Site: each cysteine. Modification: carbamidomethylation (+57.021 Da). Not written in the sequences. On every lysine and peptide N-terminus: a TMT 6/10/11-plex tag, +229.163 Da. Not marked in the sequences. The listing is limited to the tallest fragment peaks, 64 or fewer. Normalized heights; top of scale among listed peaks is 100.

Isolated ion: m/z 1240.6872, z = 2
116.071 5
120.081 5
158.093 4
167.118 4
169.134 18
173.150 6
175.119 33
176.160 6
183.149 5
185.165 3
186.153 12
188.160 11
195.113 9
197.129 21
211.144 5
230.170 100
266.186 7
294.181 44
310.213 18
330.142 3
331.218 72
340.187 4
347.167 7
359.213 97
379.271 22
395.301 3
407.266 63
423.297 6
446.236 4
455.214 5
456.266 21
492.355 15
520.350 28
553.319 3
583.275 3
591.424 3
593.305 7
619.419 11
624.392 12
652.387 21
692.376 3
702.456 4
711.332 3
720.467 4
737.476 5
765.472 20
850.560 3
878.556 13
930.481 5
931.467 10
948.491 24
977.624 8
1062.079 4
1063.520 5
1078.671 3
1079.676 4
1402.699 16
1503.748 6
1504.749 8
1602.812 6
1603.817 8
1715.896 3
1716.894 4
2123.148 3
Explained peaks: 120.081 [Imm-F] | 158.093 [y(1)-NH3] | 167.118 [internal-PP-CO] | 169.134 [internal-PV-CO] | 175.119 [y(1)] | 183.149 [internal-PL-CO] | 195.113 [internal-PP] | 197.129 [internal-PV] | 211.144 [internal-PL] | 230.170 [cleaved tag] | 294.181 [internal-PPV] | 310.213 [internal-PVL] | 330.142 [y(3)-NH3] | 331.218 [a(1)] | 340.187 [internal-PLE] | 347.167 [y(3)] | 359.213 [b(1)] | 407.266 [internal-PPVL] | 423.297 [internal-PVLI] | 446.236 [y(4)] | 455.214 [internal-PLED] | 456.266 [b(2)] | 520.350 [internal-PPVLI] | 553.319 [b(3)] | 583.275 [internal-PLEDQ] | 593.305 [y(5)] | 619.419 [internal-PPVLIV] | 624.392 [a(4)] | 652.387 [b(4)] | 692.376 [y(6)] | 711.332 [internal-PLEDQQ] | 737.476 [a(5)] | 765.472 [b(5)] | 850.560 [a(6)] | 878.556 [b(6)] | 930.481 [y(8)-H2O] | 931.467 [y(8)-NH3] | 948.491 [y(8)] | 977.624 [b(7)] | 1063.520 [y(9)] | 1078.671 [b(8)] | 1079.676 [b(8) isotope] | 1402.699 [y(12)] | 1503.748 [y(13)] | 1504.749 [y(13) isotope] | 1602.812 [y(14)] | 1603.817 [y(14) isotope] | 1715.896 [y(15)] | 1716.894 [y(15) isotope]
Peptide candidates:
#1 EPPVLIVTPLEDQQVFVGDR	99%
PTMs: only the fixed ones
Chemical formula: C110[13C]4H183N26[15N]O34
Matched intensity: 88%
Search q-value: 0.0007
Measured neutral mass: 2479.360 Da
Stretches of unproven order: P9-E11, G18-D19

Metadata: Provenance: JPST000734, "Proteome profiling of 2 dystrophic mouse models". Origin (species): Mus musculus. Experimental condition: strain: C57BL/6 background; material: tibialis anterior muscle; health: mixed: healthy and Duchenne muscular dystrophy models; time: 80 weeks of age; multiplexed genotypes: wild type, mdx, mdx52 (3 mice each); fraction: IEF fraction 01. Peptides were generated by digestion with trypsin. Fragmentation: HCD; instrument: Q Exactive.